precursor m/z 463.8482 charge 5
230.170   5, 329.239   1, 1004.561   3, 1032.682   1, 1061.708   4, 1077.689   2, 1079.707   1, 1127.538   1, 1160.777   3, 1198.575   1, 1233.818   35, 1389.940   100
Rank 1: (tmt)-AAC(cam)DK(tmt)LAADC(cam)AHELRR
P(correct): 0.60
Next best: none close
Neutral mass: 2314.205 Da
Peak labels: 1127.538 y9; 1198.575 y10; 1004.561 b5; 230.170 whole tag

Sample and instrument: The sample derives from Homo sapiens. Experimental condition: material: esophageal biopsy; multiplexed: Barrett's esophagus, paired adjacent normal and non-Barrett's control biopsies. The digesting enzyme was trypsin. The measurements were made on Q Exactive HF-X. The software merged each recognised isotope cluster into one peak at charge 1.